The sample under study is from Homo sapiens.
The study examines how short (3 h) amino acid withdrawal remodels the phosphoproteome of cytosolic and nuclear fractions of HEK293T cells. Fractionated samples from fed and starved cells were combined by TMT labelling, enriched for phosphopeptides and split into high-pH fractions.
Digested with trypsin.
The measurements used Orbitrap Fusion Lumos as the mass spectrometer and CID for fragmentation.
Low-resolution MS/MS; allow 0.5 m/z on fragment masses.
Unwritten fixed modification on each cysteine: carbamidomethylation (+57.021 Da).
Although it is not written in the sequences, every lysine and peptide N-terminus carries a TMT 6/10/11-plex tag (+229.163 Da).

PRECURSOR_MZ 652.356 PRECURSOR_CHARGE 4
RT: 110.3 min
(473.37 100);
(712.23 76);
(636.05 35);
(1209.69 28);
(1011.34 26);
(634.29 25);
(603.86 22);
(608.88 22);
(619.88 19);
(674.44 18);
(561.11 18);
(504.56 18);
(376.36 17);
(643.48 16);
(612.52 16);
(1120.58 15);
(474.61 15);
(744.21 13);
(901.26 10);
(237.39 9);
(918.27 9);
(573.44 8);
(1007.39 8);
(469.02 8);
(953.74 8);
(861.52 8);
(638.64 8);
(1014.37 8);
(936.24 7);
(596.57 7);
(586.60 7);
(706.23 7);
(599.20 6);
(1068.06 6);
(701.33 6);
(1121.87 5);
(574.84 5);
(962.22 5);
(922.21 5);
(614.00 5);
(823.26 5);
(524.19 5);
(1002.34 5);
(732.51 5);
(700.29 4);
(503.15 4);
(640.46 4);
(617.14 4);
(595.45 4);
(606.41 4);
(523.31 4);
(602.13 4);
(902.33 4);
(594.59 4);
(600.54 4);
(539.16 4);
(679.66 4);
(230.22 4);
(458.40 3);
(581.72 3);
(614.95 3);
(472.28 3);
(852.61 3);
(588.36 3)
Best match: LAES(+79.97)LLALSQQEELADLPK
Assignment confidence: near certain, 99%
Modified residues: phosphorylation on S4; Elemental formula: C107[13C]8H195N24[15N]2O39P; Calculated mass: 2605.4021 Da; Matched intensity: 42%; Bonds covered: 11 of 18; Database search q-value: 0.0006; From protein: U3 small nucleolar RNA-associated protein 14 homolog A (UTP14A, Q9BVJ6); Precursor neutral mass: 2605.395 Da; Order not shown by the fragments: L1-L6, S9-Q10
Labelled peaks: y2 (473.37); y9^2+ (636.05); b16^2+ (1011.34); b8^2+ (561.11); b7^2+ (504.56); y1 (376.36); b8 (1120.58); y11^2+ (744.21); y2^2+ (237.39); b14^2+ (918.27); b7 (1007.39); b6^2+ (469.02); b15^2+ (953.74); b13^2+ (861.52); y3 (586.60); y4 (701.33); b16-H3PO4^2+ (962.22); b11^2+ (732.51)